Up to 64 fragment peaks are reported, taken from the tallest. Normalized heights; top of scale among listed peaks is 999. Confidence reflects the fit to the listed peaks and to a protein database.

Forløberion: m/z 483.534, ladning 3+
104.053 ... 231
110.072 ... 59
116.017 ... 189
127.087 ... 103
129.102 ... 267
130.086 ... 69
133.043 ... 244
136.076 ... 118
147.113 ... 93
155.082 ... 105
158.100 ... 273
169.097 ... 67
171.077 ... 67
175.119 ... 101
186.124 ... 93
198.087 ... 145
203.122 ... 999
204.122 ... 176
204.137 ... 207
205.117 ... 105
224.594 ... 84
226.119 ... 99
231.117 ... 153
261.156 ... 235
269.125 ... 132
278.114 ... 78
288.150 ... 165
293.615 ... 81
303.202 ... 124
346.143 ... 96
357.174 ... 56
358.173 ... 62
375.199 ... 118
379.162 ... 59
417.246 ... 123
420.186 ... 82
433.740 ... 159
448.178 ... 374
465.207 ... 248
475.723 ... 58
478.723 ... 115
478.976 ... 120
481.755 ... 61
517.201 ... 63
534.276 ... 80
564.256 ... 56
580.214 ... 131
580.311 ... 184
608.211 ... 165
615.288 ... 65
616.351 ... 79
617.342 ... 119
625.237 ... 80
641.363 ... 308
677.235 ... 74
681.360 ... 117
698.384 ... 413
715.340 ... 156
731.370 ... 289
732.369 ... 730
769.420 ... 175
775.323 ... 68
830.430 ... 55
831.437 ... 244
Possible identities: {"RMC[+57.0215]C[+57.0215]C[+57.0215]TYNVGK": 0.99}
Modifications: carbamidomethylation on C3, carbamidomethylation on C4 and carbamidomethylation on C5 | Formula: C56H93N19O18S4 | Matched intensity: 29% | Bonds covered: 9 of 10 | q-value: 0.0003 | Source protein: Fibrillin-2 (Fbn2, Q61555) | Species: Mus musculus | Observed mass: 1447.580 Da | Order not shown by the fragments: R1-M2
Peak assignments: 104.053: imm. M, 129.102: y1-H2O, 130.086: y1-NH3, 133.043: imm. C(cam), 136.076: imm. Y, 147.113: y1, 186.124: y2-H2O, 204.137: y2, 224.594: b3++, 288.150: b2, 303.202: y3, 379.162: int TYN, 417.246: y4, 420.186: a3, 448.178: b3, 580.214: a4, 580.311: y5, 608.211: b4, 681.360: y6

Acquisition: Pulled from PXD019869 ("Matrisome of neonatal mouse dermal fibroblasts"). The sample was taken from Mus musculus. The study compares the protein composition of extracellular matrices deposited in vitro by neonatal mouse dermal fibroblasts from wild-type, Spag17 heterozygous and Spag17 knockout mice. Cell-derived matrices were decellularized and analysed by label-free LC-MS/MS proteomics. Recorded for this sample: material: extracellular matrix deposited by neonatal dermal fibroblasts; genotype: wild type; extract: decellularized matrix, urea solubilized, deglycosylated, Lys-C/trypsin digest. The peptides result from digestion with trypsin. MS/MS acquired on LTQ Orbitrap Velos.